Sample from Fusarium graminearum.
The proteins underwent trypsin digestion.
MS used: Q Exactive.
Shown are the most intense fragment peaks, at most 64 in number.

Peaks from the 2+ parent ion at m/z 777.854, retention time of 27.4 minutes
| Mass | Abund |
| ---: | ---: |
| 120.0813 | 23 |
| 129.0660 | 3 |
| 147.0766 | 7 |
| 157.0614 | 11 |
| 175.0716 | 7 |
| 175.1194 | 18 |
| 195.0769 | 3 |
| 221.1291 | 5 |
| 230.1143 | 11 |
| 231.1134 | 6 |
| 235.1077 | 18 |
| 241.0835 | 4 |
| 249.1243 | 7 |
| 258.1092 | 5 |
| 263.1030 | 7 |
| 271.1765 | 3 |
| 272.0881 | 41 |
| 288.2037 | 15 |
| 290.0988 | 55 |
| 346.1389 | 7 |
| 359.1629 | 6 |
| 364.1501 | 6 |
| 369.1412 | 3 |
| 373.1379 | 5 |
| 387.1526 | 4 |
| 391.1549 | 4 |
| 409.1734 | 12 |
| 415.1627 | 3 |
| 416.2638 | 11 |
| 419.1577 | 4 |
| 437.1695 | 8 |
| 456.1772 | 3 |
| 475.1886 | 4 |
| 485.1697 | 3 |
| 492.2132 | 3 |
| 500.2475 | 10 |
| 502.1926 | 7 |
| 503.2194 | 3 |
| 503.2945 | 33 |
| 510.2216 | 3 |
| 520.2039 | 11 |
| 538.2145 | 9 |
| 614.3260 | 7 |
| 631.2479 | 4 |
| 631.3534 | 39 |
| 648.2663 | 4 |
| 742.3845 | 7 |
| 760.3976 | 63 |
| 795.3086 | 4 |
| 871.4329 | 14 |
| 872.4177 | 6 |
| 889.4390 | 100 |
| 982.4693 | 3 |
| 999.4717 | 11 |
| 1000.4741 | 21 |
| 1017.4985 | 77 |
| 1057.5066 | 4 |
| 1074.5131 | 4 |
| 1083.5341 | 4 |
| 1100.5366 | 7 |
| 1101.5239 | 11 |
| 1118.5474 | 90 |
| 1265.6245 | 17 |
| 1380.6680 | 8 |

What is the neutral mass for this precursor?
It is 1553.693 Da, since (m/z − 1.00728) × 2 gives that value.

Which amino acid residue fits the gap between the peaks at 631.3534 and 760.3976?
Here the gap is 129.0442, a match for glutamate (E) with its residue mass of 129.0426.

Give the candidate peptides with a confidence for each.
SSDFTQEEQSQLR, confident

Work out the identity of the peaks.
175.1194 [y1]; 288.2037 [y2]; 416.2638 [y3]; 503.2945 [y4]; 631.3534 [y5]; 760.3976 [y6]; 889.4390 [y7]; 1017.4985 [y8]; 1118.5474 [y9]; 1265.6245 [y10]; 175.0716 [b2]; 290.0988 [b3]; 437.1695 [b4]; 538.2145 [b5]; 271.1765 [y2-NH3]; 614.3260 [y5-NH3]; 742.3845 [y6-H2O]; 871.4329 [y7-H2O]; 872.4177 [y7-NH3]; 1000.4741 [y8-NH3]; 500.2475 [y8-H2O^2+]; 1100.5366 [y9-H2O]; 1101.5239 [y9-NH3]; 157.0614 [b2-H2O]; 272.0881 [b3-H2O]; 419.1577 [b4-H2O]; 520.2039 [b5-H2O]; 648.2663 [b6-H2O]; 147.0766 [a2]; 409.1734 [a4]; 510.2216 [a5]; 221.1291 [internal FT-CO]; 230.1143 [internal TQ]; 231.1134 [internal FT-H2O]; 235.1077 [internal DF-CO]; 249.1243 [internal FT]; 258.1092 [internal QE]; 263.1030 [internal DF]; 346.1389 [internal DFT-H2O]; 364.1501 [internal DFT]; 369.1412 [internal QEE-H2O]; 387.1526 [internal QEE]; 492.2132 [internal DFTQ]; 120.0813 [Imm-F]

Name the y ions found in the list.
y1, y2, y3, y4, y5, y6, y7, y8, y9 and y10.